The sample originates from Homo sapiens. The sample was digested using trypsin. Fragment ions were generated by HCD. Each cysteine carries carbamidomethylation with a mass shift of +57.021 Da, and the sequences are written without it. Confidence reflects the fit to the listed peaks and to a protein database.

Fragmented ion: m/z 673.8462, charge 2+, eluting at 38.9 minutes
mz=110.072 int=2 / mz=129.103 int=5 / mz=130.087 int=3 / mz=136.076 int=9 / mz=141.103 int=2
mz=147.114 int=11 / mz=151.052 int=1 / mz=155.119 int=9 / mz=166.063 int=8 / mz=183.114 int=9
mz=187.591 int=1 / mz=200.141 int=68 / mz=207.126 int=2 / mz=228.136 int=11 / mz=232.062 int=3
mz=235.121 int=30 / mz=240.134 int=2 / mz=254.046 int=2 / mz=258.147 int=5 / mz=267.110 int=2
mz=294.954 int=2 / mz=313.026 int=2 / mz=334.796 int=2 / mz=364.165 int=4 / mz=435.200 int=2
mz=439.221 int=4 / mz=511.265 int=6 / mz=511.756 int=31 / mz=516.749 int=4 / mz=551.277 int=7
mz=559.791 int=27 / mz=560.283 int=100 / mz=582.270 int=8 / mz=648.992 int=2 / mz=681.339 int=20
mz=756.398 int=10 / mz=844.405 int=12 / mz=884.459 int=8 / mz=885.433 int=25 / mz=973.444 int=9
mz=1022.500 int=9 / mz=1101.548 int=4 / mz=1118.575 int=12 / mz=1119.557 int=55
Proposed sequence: NIPHEAFVYQ[Deamidated]K
Conf.: 0.99
PTMs: deamidation on Q10
Elemental formula: C63H91N15O18
Precursor error: +8.3 ppm
Share of listed intensity explained: 77%
From protein: 4'-phosphopantetheine phosphatase (PANK4, Q9NVE7)
Location: 161-171
Taxon: Homo sapiens
Order not fixed by the main ion series: N1-I2, A6-V8, Y9-Q10
Peak labels: 110.072 (imm. H), 129.103 (y1-18), 130.087 (y1-17), 136.076 (imm. Y), 147.114 (y1), 200.141 (a2), 207.126 (internal PH-28), 228.136 (b2), 235.121 (internal PH), 258.147 (y2-18), 267.110 (internal HE), 364.165 (internal PHE), 435.200 (internal PHEA), 439.221 (y3), 511.756 (y8(2+)), 551.277 (y9-18(2+)), 560.283 (y9(2+)), 582.270 (internal PHEAF), 681.339 (internal PHEAFV), 756.398 (y6), 885.433 (y7), 1022.500 (y8), 1101.548 (y9-18), 1119.557 (y9)